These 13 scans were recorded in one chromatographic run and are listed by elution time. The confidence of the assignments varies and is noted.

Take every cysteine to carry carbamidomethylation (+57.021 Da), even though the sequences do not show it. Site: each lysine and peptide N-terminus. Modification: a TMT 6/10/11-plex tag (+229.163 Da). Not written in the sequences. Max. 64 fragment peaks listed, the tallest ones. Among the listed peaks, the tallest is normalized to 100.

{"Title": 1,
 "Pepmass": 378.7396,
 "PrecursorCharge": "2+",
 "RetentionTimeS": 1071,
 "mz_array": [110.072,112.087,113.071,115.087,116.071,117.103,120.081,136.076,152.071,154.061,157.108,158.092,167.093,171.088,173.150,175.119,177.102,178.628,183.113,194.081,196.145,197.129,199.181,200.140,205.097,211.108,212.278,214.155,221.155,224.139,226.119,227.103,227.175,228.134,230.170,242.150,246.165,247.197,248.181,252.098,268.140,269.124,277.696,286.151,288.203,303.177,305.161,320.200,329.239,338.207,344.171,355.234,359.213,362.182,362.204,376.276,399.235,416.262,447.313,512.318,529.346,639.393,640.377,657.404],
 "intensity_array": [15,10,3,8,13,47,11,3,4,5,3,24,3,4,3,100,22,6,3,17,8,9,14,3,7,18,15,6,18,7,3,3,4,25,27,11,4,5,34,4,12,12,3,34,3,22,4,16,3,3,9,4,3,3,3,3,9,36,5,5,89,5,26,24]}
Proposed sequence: unassigned

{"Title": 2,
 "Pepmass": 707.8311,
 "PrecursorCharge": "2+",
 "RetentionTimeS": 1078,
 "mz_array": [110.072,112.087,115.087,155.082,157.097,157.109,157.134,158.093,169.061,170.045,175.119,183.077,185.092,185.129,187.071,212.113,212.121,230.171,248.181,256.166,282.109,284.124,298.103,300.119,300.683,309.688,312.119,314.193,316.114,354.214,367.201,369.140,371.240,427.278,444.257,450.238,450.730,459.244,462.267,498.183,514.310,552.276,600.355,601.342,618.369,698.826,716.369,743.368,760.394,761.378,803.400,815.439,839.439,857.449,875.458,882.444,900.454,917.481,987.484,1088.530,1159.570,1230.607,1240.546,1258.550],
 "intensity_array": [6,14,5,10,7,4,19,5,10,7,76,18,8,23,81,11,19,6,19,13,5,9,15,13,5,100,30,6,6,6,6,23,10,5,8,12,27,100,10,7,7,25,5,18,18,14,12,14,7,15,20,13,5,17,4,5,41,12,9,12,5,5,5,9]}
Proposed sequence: not identified

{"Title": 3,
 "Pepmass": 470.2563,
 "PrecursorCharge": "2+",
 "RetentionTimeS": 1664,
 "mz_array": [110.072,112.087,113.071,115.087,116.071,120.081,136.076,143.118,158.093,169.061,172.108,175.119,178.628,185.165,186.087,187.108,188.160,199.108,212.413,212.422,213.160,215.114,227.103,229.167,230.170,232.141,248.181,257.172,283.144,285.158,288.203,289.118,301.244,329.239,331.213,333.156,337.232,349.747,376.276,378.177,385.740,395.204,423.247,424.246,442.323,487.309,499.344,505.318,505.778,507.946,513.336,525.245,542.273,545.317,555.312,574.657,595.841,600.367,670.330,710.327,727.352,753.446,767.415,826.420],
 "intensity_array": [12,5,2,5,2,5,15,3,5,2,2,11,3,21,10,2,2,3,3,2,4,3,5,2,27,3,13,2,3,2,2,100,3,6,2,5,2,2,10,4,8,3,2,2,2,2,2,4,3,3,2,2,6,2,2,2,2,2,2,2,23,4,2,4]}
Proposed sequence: no peptide assigned

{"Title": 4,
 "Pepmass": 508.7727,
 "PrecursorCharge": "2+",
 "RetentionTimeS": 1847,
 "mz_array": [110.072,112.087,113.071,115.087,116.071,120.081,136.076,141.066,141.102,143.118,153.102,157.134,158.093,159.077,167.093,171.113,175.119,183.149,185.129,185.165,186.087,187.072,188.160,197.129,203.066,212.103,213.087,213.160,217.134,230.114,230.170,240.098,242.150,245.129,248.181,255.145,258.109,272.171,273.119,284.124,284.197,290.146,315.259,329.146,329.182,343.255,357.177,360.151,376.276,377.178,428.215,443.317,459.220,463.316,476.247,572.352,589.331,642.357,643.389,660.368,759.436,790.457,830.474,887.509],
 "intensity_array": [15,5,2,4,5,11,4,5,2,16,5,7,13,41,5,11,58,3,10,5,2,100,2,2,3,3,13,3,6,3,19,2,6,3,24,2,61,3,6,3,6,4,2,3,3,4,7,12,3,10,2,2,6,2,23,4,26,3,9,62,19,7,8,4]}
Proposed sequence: none found

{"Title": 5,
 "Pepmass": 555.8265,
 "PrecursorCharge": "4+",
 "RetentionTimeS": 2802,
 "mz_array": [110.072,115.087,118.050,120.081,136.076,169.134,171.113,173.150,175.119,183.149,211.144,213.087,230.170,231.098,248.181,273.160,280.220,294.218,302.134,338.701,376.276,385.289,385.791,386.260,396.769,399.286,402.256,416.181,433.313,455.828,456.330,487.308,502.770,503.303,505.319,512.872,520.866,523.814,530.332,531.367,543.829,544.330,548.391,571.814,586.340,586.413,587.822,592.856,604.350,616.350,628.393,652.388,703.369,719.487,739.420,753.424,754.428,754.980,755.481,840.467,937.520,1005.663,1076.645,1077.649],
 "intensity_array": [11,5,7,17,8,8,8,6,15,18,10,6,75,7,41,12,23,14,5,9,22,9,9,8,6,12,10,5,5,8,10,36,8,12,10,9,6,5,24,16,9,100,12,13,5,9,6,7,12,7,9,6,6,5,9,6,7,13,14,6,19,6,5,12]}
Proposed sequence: ATVDKNPVPTSFEK (prob. 99%)
Precursor mass error: -0.1 ppm
Organism: Synechococcus elongatus
Assignments: imm. F (120.081); cleaved tag (230.170); y1 (376.276); b2 (402.256); b5^2+ (487.308); y2 (505.319); b6^2+ (544.330); b7^2+ (592.856); b4 (616.350); y3 (652.388); y4 (739.420); y5 (840.467); y6 (937.520)

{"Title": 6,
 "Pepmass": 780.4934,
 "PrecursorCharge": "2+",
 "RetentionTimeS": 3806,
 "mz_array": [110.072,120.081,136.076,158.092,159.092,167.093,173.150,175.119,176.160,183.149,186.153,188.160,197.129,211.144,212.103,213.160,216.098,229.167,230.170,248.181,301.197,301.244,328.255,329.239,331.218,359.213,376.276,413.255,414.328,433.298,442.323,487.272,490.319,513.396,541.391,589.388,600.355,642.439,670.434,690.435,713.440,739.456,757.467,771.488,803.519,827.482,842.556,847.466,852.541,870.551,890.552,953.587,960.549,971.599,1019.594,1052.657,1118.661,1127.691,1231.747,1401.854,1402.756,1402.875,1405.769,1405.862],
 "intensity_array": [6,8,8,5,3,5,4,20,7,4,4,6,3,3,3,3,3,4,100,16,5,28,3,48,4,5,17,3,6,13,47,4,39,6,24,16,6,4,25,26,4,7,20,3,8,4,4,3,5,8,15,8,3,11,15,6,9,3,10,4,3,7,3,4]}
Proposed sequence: VLVESITVGGK (prob. 99%)
Precursor mass error: +1.4 ppm
Assignments: int. LV (213.160); cleaved tag (230.170); a1 (301.244); b1 (329.239); y1 (376.276); a2 (414.328); y2 (433.298); b2 (442.323); y3 (490.319); a3 (513.396); b3 (541.391); y4 (589.388); a4 (642.439); b4 (670.434); y5 (690.435); b5-H2O (739.456); b5 (757.467); precursor-H2O^2+ (771.488); y6 (803.519); a6 (842.556); b6-H2O (852.541); b6 (870.551); y7 (890.552); b7-H2O (953.587); b7 (971.599); y8 (1019.594); b8-H2O (1052.657); y9 (1118.661); b9 (1127.691); y10 (1231.747)

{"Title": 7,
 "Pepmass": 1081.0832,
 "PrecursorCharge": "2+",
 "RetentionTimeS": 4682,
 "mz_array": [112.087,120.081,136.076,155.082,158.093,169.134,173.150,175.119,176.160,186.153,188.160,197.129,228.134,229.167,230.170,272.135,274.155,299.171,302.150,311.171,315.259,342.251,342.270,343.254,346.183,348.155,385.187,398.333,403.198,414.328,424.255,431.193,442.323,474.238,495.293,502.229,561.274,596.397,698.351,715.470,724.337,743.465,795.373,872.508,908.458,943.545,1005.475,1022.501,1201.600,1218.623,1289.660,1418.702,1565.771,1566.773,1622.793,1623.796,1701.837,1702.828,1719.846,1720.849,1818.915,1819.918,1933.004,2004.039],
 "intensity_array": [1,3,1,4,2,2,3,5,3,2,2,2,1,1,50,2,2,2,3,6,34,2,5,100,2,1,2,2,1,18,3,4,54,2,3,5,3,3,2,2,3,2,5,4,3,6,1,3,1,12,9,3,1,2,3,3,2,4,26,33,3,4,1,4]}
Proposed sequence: LVPGFEAPVNLAYSQGNR (prob. 99%)
Precursor mass error: -0.6 ppm
Assignments: imm. R-NH3 (112.087); imm. F (120.081); imm. Y (136.076); int. PG (155.082); y1-NH3 (158.093); int. VP-CO (169.134); y1 (175.119); int. VP (197.129); int. NL (228.134); cleaved tag (230.170); y2-NH3 (272.135); int. NLA (299.171); int. PGF (302.150); int. PVN (311.171); a1 (315.259); b1 (343.254); y3 (346.183); int. FEA (348.155); a2 (414.328); int. PVNL (424.255); int. PGFE (431.193); b2 (442.323); y4 (474.238); int. PVNLA (495.293); int. PGFEA (502.229); y5 (561.274); b4 (596.397); a5 (715.470); y6 (724.337); b5 (743.465); y7 (795.373); b6 (872.508); y8 (908.458); b7 (943.545); y9-NH3 (1005.475); y9 (1022.501); y11-NH3 (1201.600); y11 (1218.623); y12 (1289.660); y13 (1418.702); y14 (1565.771); y14 iso1 (1566.773); y15 (1622.793); y15 iso1 (1623.796); y16-H2O (1701.837); y16-NH3 (1702.828); y16 (1719.846); y16 iso1 (1720.849); y17 (1818.915); y17 iso1 (1819.918)

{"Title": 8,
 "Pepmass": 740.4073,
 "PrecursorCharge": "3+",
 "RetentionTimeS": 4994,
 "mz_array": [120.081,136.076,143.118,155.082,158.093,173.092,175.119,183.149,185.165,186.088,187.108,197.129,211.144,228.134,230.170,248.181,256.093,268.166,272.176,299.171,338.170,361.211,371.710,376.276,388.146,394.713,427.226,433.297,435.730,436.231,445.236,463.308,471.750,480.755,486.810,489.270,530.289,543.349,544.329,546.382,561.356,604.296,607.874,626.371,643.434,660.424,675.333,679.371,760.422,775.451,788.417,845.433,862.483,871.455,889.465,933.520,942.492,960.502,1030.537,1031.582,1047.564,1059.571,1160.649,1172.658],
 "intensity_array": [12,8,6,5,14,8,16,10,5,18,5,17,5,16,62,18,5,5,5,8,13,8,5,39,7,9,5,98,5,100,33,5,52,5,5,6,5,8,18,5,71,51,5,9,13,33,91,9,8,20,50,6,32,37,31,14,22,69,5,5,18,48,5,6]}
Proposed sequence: MQDAITAVINASDVQGK (prob. 99%)
Precursor mass error: -1.5 ppm
Organism: Synechococcus sp.
Assignments: int. TA-H2O (155.082); int. NA-CO (158.093); int. TA (173.092); int. NA (186.088); int. IN (228.134); cleaved tag (230.170); int. INA (299.171); b1 (361.211); y1 (376.276); int. NASD (388.146); y2 (433.297); b2 (489.270); y3-H2O (543.349); y3-NH3 (544.329); y3 (561.356); b3 (604.296); y4 (660.424); b4 (675.333); a5 (760.422); y5 (775.451); b5 (788.417); y6 (862.483); b6-H2O (871.455); b6 (889.465); y7 (933.520); b7-H2O (942.492); b7 (960.502); y8-NH3 (1030.537); a8 (1031.582); y8 (1047.564); b8 (1059.571); y9 (1160.649); b9 (1172.658)

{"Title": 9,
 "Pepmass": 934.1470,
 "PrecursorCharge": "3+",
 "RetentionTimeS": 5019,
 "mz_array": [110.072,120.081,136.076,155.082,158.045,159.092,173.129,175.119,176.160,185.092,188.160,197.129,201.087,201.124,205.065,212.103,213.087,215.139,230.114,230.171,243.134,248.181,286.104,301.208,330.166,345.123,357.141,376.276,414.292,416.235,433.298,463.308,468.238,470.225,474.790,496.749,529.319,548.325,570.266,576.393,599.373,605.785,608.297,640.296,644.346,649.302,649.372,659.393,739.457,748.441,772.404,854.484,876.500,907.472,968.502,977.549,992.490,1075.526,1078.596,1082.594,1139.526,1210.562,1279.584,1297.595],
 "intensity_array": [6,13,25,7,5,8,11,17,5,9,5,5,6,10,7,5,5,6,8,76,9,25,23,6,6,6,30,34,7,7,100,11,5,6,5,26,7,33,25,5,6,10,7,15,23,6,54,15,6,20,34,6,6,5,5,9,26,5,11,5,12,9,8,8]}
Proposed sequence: ADLDQYGM(ox)ASIEAITTQVTNGK (prob. 90%)
Precursor mass error: -6.2 ppm
Organism: Synechococcus elongatus
Assignments: imm. Y (136.076); cleaved tag (230.171); b1 (301.208); int. SIE (330.166); y1 (376.276); b2 (416.235); y2 (433.298); b3 (529.319); b4 (644.346); b5 (772.404); b7 (992.490); b8-CH4SO (1075.526); b8 (1139.526); b9 (1210.562); b10-H2O (1279.584); b10 (1297.595)

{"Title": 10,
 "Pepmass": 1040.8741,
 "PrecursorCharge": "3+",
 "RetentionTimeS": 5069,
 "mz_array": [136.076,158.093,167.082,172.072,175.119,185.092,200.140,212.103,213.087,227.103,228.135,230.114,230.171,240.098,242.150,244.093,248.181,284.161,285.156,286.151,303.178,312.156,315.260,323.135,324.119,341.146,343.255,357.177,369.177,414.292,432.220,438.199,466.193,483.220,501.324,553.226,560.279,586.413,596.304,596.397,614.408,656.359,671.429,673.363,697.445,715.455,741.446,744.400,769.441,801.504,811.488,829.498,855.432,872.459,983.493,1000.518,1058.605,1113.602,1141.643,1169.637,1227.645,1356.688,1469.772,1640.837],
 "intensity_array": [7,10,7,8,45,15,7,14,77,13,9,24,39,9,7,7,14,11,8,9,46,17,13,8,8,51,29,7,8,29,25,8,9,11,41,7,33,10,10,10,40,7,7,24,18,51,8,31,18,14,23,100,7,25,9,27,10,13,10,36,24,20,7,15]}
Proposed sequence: IASLTNPDQPDVGNLENLQQALQEQR (prob. 99%)
Precursor mass error: -1.5 ppm
Assignments: y1-NH3 (158.093); int. GN (172.072); y1 (175.119); int. PD-CO (185.092); int. NL-CO (200.140); int. NP (212.103); int. PD (213.087); int. NL (228.135); cleaved tag (230.171); int. LQ (242.150); int. DQ (244.093); int. GNL (285.156); y2-NH3 (286.151); y2 (303.178); int. PDV (312.156); a1 (315.260); int. PDQ (341.146); b1 (343.255); int. NLE (357.177); int. PDVG (369.177); b2 (414.292); y3 (432.220); int. PDQP (438.199); int. PDVGN (483.220); b3 (501.324); int. PDQPD (553.226); y4 (560.279); a4 (586.413); int. PDVGNL (596.304); b4-H2O (596.397); b4 (614.408); y5 (673.363); b5-H2O (697.445); b5 (715.455); y6 (744.400); a6 (801.504); b6-H2O (811.488); b6 (829.498); y7-NH3 (855.432); y7 (872.459); y8-NH3 (983.493); y8 (1000.518); y9 (1113.602); a9 (1141.643); b9 (1169.637); y10 (1227.645); y11 (1356.688); y12 (1469.772); y14 (1640.837)

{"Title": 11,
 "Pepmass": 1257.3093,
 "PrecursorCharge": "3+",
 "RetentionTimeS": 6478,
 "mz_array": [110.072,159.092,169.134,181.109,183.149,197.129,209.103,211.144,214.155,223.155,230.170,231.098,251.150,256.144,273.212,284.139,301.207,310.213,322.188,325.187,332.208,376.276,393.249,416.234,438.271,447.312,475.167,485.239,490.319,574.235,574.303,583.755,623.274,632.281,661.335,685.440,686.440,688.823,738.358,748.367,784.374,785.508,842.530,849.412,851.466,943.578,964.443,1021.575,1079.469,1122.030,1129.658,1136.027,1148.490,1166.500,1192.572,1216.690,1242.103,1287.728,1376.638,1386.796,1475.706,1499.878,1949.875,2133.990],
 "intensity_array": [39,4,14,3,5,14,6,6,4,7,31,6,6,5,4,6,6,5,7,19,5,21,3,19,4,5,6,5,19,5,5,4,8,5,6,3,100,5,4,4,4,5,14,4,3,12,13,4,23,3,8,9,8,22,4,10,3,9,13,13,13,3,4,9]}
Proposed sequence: ADGTSSTDDSPIVTEEDIAHIVASWTGVPVNK (prob. 99%)
Precursor mass error: -1.0 ppm
Assignments: imm. H (110.072); imm. W (159.092); int. VP-CO (169.134); int. AH-CO (181.109); int. PI-CO (183.149); int. VP (197.129); int. AH (209.103); int. PI (211.144); int. HI-CO (223.155); cleaved tag (230.170); int. TE (231.098); int. HI (251.150); a1 (273.212); b1 (301.207); int. PIV (310.213); int. IAH (322.188); y1 (376.276); b2 (416.234); int. TEED (475.167); y2 (490.319); b4 (574.303); b5 (661.335); y4 (686.440); b6 (748.367); y5 (785.508); y6 (842.530); b7 (849.412); y7 (943.578); b8 (964.443); b9 (1079.469); y8 (1129.658); b20^2+ (1136.027); b10-H2O (1148.490); b10 (1166.500); b21^2+ (1192.572); y9 (1216.690); b22^2+ (1242.103); y10 (1287.728); b12 (1376.638); y11 (1386.796); b13 (1475.706); y12 (1499.878); b17 (1949.875); b19 (2133.990)

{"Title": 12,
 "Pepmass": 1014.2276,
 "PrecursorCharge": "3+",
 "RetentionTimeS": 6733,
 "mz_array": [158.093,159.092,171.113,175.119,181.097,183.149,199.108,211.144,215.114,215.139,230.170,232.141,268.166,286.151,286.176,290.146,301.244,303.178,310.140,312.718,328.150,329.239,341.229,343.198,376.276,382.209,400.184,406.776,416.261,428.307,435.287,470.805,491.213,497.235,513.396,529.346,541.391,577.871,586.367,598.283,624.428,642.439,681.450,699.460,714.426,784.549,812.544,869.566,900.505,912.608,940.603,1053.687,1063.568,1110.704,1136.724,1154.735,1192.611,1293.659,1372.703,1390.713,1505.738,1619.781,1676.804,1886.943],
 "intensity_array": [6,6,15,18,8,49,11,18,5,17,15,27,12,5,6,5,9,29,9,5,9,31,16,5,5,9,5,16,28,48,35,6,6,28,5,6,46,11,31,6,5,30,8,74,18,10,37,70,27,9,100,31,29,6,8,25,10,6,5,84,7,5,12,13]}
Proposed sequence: VVITGLGAITPIGNDPTEYWQGLLAGR (prob. 99%)
Precursor mass error: +0.4 ppm
Organism: Synechococcus elongatus
Assignments: y1-NH3 (158.093); imm. W (159.092); int. GL (171.113); y1 (175.119); int. TP-H2O (181.097); int. PI-CO (183.149); int. TP (199.108); int. PI (211.144); y2-NH3 (215.114); int. IT (215.139); cleaved tag (230.170); y2 (232.141); int. PIG (268.166); y3-NH3 (286.151); int. AIT (286.176); a1 (301.244); y3 (303.178); int. PTE-H2O (310.140); int. PTE (328.150); b1 (329.239); int. GAIT (343.198); int. PIGN (382.209); int. IGND (400.184); y4 (416.261); b2 (428.307); int. PTEY (491.213); int. PIGND (497.235); a3 (513.396); y5 (529.346); b3 (541.391); y6 (586.367); b4-H2O (624.428); b4 (642.439); b5-H2O (681.450); b5 (699.460); y7 (714.426); a6 (784.549); b6 (812.544); b7 (869.566); y8 (900.505); a8 (912.608); b8 (940.603); b9 (1053.687); y9 (1063.568); b10-H2O (1136.724); b10 (1154.735); y10 (1192.611); y11 (1293.659); y12-H2O (1372.703); y12 (1390.713); y13 (1505.738); y14 (1619.781); y15 (1676.804); y17 (1886.943)

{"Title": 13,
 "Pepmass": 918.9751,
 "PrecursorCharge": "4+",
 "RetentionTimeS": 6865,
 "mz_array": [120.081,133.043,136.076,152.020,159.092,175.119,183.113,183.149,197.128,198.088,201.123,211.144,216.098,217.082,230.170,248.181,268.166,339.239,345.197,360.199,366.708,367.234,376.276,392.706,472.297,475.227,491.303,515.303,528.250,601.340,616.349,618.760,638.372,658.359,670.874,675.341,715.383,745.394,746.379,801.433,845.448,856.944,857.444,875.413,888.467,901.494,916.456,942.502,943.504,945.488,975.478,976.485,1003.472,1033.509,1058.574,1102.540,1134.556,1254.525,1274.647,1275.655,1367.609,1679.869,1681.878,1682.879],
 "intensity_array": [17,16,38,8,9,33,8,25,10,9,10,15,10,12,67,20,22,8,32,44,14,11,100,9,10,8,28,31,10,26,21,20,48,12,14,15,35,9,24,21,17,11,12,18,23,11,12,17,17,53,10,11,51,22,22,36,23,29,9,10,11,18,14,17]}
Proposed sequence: ELEGGCQVPIGVNTAIADGTLTLTGMVASLDGQR (prob. 90%)
Precursor mass error: +0.3 ppm
Assignments: imm. C(cam) (133.043); y1 (175.119); cleaved tag (230.170); int. PIG (268.166); y3 (360.199); int. VPIG (367.234); b2 (472.297); y4 (475.227); b3 (601.340); b4 (658.359); y6 (675.341); b5 (715.383); y7 (746.379); y8 (845.448); b6 (875.413); a7 (975.478); y9 (976.485); b7 (1003.472); y10 (1033.509); b8 (1102.540); y11 (1134.556)

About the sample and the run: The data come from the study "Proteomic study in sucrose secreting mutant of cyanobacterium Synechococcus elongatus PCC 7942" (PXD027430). The sample was obtained from Synechococcus elongatus PCC 7942 = FACHB-805. Proteomic analysis of a Synechococcus elongatus PCC 7942 strain engineered for inducible sucrose secretion, to see how sucrose export changes the proteome. Samples were TMT-labelled and pooled, so the single run holds several conditions mixed together. Sample conditions: strain: PCC 7942. Digest: trypsin. Tandem mass spectra were obtained on Q Exactive HF.